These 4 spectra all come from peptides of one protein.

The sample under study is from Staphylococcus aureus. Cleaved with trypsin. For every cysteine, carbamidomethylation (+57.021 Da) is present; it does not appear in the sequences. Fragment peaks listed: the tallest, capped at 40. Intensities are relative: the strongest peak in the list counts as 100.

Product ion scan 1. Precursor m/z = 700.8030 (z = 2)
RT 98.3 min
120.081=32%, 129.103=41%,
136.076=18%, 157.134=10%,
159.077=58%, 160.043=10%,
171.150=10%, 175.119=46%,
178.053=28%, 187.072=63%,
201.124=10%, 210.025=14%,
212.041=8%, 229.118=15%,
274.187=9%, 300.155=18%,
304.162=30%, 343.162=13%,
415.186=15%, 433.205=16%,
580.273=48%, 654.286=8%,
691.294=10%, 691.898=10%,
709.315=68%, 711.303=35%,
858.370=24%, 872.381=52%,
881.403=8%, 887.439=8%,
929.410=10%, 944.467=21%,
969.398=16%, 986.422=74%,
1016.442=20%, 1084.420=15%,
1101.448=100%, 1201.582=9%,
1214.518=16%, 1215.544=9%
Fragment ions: 1101.448 = y8, 986.422 = y7, 709.315 = y5, 187.072 = b2, 159.077 = a2, 872.381 = y6, 580.273 = y4, 175.119 = y1, 120.081 = imm. F, 304.162 = y2, 300.155 = b3, 136.076 = imm. Y, 433.205 = y3, 969.398 = y7-NH3, 415.186 = b4, 229.118 = int(LD), 1084.420 = y8-NH3, 343.162 = int(LDN), 201.124 = int(LD-CO)
Peptide: DALDNYEFEER
Probability correct: 99%
Lower-ranked matches: n/a
Likely also present: QGYNVHQASVSAFGSNYDR [z=3] - 654.286 = y5, 711.303 = y6, 858.370 = y7, 929.410 = y8, 1016.442 = y9

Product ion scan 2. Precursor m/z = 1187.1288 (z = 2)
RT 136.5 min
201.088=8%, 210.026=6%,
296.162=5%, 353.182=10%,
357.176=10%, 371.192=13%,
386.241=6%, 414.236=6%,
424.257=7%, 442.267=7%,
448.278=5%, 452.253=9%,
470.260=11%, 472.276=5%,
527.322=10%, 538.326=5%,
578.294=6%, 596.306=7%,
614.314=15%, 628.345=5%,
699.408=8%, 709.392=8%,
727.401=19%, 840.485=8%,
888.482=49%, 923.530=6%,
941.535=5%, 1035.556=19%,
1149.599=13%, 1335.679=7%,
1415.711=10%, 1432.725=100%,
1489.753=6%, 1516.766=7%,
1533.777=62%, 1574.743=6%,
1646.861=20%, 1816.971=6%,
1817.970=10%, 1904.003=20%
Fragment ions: 1432.725 = y12, 1533.777 = y13, 888.482 = y8, 1646.861 = y14, 1904.003 = y17, 727.401 = b8, 1035.556 = y9, 614.314 = b7, 1149.599 = y10, 371.192 = b4, 470.260 = b5, 353.182 = b4-H2O, 1817.970 = y16 M+1, 1415.711 = y12-NH3, 452.253 = b5-H2O, 201.088 = b2, 699.408 = a8, 840.485 = b9, 709.392 = b8-H2O, 1335.679 = y11, 1516.766 = y13-NH3, 596.306 = b7-H2O, 442.267 = a5, 923.530 = b10-H2O, 1816.971 = y16, 296.162 = b3-H2O, 941.535 = b10, 448.278 = y4
Peptide: EAIGVSGLITPWNFPTNQTSLK
Probability correct: 99%
Lower-ranked matches: n/a

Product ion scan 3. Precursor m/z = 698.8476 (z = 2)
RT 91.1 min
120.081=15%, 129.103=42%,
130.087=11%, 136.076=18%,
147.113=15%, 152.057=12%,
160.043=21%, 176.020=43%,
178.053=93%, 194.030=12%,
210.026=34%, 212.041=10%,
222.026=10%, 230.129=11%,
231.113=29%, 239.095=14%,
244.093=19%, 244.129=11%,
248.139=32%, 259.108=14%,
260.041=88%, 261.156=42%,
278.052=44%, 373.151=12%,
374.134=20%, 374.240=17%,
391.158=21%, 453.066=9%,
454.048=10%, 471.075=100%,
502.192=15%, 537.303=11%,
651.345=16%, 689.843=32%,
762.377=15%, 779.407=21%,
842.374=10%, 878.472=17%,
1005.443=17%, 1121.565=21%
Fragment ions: 261.156 = y2, 129.103 = y1-H2O, 689.843 = precursor-H2O²⁺, 248.139 = a2, 1121.565 = y9, 391.158 = b3, 779.407 = y6, 374.134 = b3-NH3, 244.093 = int(DQ), 136.076 = imm. Y, 878.472 = y7, 374.240 = y3, 1005.443 = b8-H2O, 651.345 = y5, 147.113 = y1, 120.081 = imm. F, 502.192 = b4-NH3, 762.377 = y6-NH3, 259.108 = b2-NH3, 373.151 = b3-H2O, 130.087 = y1-NH3, 537.303 = y4, 244.129 = y2-NH3, 842.374 = b7-H2O
Peptide: QFDQVQNYINK
Probability correct: 99%
Lower-ranked matches: n/a

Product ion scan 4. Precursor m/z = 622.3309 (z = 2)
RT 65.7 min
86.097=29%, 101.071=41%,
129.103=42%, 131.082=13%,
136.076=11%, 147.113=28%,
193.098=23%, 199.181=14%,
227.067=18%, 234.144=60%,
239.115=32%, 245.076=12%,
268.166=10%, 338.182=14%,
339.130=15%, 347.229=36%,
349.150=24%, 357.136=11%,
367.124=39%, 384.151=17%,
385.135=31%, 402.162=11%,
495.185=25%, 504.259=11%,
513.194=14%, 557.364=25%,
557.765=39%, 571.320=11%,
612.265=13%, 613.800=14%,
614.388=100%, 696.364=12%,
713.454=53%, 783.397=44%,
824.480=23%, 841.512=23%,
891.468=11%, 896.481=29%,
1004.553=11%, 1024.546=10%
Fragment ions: 614.388 = y6, 234.144 = y2, 713.454 = y7, 129.103 = y1-H2O, 101.071 = imm. Q, 347.229 = y3, 385.135 = b4-H2O, 86.097 = imm. L/I, 147.113 = y1, 557.364 = y5, 824.480 = y8-NH3, 841.512 = y8, 227.067 = b2-H2O, 513.194 = b5-H2O, 612.265 = b6-H2O, 245.076 = b2, 402.162 = int(DGTQ), 268.166 = int(GPI)
Peptide: EDGTQVGPIISK
Probability correct: 99%
Lower-ranked matches: n/a

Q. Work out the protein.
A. Putative aldehyde dehydrogenase (SAV2122, Q99SD6).

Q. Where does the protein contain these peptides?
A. DALDNYEFEER (116-126), EAIGVSGLITPWNFPTNQTSLK (135-156), EDGTQVGPIISK (313-324), QFDQVQNYINK (326-336).

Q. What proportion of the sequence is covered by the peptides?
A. Of 475 residues, they cover 56 (12%).